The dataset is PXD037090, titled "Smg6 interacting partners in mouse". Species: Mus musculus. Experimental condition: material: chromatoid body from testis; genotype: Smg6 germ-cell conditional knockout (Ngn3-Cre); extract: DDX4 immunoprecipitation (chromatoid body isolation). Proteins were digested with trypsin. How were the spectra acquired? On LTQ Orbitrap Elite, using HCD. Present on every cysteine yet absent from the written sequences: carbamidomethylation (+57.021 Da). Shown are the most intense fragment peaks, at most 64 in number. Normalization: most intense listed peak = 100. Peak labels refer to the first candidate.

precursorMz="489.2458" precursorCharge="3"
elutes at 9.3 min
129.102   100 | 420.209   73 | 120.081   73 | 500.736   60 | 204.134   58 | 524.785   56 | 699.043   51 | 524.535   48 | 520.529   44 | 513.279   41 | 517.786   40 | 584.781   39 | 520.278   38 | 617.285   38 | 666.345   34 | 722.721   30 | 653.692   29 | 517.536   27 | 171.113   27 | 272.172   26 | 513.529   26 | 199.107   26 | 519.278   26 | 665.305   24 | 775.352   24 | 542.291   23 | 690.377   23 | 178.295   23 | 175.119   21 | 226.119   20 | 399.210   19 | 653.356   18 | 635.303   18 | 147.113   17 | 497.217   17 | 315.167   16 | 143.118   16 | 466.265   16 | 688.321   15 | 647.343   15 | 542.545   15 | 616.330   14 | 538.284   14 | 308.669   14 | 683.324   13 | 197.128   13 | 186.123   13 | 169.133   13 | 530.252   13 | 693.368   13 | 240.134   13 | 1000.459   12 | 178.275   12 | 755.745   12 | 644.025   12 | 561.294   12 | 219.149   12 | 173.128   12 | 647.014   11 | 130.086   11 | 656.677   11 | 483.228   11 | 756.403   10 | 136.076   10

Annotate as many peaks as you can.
[(169.133, "a2"), (175.119, "y1"), (197.128, "b2"), (399.210, "y3"), (466.265, "b5"), (500.736, "y9^2"), (530.252, "y4"), (584.781, "y11^2"), (617.285, "y5"), (635.303, "y12^2"), (688.321, "y6"), (775.352, "y7"), (1000.459, "y9")]

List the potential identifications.
VPTPAPQSASMSHR
Probability: 99%

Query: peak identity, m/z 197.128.
At m/z 197.128: b2, corresponding to the first 2 residues (VP), charge 1+.

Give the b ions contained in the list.
b2 and b5.